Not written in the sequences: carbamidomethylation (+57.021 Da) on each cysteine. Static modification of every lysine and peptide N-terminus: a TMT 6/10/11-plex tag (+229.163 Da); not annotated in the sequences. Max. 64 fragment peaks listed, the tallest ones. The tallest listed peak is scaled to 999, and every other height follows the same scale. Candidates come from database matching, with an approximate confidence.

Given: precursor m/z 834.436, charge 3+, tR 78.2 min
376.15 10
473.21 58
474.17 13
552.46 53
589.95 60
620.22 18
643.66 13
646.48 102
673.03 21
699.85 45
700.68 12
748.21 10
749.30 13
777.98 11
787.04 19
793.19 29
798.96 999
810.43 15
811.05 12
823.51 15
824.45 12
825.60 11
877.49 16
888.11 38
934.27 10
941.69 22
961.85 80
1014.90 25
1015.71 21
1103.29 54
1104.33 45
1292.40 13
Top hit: VLGFCH[+15.9949]YYLPEEQFPK, 70%
Precursor neutral mass: 2500.286 Da
Fragment assignments:
646.48,b4
473.21,y2
1103.29,y7
552.46,y7 2+
1104.33,y7 13C
699.85,b9 2+
1014.90,b14 2+
941.69,b13 2+
474.17,y2 13C

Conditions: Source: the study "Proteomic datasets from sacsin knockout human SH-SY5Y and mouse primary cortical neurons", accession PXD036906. Derived from Mus musculus. The protease here was trypsin. MS/MS fragmentation: CID. Fragments were measured at unit resolution, so match them within 0.5 m/z.